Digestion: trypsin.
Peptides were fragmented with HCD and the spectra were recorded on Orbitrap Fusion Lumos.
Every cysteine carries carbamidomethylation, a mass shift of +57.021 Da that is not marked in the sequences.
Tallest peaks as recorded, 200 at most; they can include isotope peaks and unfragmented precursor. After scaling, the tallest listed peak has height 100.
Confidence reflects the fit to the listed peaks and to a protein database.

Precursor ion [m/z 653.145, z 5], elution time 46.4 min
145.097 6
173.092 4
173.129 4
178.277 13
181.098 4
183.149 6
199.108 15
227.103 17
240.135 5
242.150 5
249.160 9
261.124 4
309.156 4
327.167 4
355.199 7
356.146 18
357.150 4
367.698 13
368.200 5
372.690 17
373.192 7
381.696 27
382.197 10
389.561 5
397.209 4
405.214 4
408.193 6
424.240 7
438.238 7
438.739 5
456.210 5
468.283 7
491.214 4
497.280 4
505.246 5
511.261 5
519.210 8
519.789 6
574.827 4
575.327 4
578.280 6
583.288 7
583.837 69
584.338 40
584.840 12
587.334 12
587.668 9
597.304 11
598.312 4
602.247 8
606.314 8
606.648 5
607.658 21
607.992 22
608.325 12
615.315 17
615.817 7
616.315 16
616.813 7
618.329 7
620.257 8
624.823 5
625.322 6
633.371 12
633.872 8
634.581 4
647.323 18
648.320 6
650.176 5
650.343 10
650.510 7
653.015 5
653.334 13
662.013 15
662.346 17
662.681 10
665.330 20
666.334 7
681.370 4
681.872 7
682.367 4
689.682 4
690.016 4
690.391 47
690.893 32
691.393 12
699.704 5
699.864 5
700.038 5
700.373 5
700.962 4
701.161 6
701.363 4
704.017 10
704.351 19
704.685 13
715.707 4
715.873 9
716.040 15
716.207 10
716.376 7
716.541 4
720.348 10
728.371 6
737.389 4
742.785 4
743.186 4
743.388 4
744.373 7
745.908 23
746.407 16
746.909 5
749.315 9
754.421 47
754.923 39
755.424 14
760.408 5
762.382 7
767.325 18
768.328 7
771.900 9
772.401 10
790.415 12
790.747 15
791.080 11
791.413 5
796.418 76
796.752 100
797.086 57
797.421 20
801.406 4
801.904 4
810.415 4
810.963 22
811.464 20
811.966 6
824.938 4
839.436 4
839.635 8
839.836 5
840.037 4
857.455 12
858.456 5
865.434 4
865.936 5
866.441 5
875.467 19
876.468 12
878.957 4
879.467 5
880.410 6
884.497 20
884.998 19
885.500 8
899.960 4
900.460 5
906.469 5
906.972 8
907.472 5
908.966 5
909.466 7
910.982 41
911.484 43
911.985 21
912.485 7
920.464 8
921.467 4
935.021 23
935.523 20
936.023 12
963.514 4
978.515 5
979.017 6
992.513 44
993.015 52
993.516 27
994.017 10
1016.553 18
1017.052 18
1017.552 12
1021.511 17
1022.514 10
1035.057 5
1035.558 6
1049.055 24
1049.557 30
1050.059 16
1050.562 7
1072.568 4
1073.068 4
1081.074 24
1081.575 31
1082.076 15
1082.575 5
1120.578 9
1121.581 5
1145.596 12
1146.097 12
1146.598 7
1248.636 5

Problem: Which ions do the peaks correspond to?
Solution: 583.837: y10(2+) | 389.561: y10(3+) | 633.371: y11(2+) | 690.391: y12(2+) | 754.421: y13(2+) | 810.963: y14(2+) | 884.497: y15(2+) | 935.021: y16(2+) | 1016.553: y17(2+) | 1081.074: y18(2+) | 1145.596: y19(2+) | 796.418: y20(3+) | 355.199: b3 | 665.330: b5 | 762.382: b6 | 381.696: b6(2+) | 875.467: b7 | 438.238: b7(2+) | 574.827: y10-H2O(2+) | 575.327: y10-NH3(2+) | 681.872: y12-NH3(2+) | 745.908: y13-NH3(2+) | 1072.568: y18-NH3(2+) | 240.135: b2-H2O | 647.323: b5-H2O | 744.373: b6-H2O | 372.690: b6-H2O(2+) | 857.455: b7-H2O | 199.108: internal PE-CO | 227.103: internal PE | 242.150: internal IQ | 261.124: internal PY | 356.146: internal PEE | 408.193: internal PYF | 505.246: internal PYFP | 519.210: internal PEEY | 618.329: internal PYFPI | 620.257: internal PEEYT | 767.325: internal PEEYTF | 357.150: internal PEE+i | 373.192: b6-H2O(2+)+i | 382.197: b6(2+)+i | 438.739: b7(2+)+i | 584.338: y10(2+)+i | 584.840: y10(2+)+2i | 633.872: y11(2+)+i | 666.334: b5+i | 690.893: y12(2+)+i | 691.393: y12(2+)+2i | 746.407: y13-NH3(2+)+i | 746.909: y13-NH3(2+)+2i | 754.923: y13(2+)+i | 755.424: y13(2+)+2i | 768.328: internal PEEYTF+i | 796.752: y20(3+)+i | 797.086: y20(3+)+2i | 797.421: y20(3+)+3i | 811.464: y14(2+)+i | 811.966: y14(2+)+2i | 858.456: b7-H2O+i | 876.468: b7+i | 884.998: y15(2+)+i | 885.500: y15(2+)+2i | 935.523: y16(2+)+i | 936.023: y16(2+)+2i | 1017.052: y17(2+)+i | 1017.552: y17(2+)+2i | 1073.068: y18-NH3(2+)+i | 1081.575: y18(2+)+i | 1082.076: y18(2+)+2i | 1082.575: y18(2+)+3i | 1146.097: y19(2+)+i | 1146.598: y19(2+)+2i

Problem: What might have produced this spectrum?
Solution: EKPYFPIPEEYTFIQNVPLEDRVRGPK, 99%

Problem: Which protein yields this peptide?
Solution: Heterogeneous nuclear ribonucleoprotein U (HNRNPU, Q00839, Homo sapiens), residues 463 to 489.

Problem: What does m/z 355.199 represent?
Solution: Ion: b3. m/z: 355.199. Corresponds to the first 3 residues (EKP), charge 1+.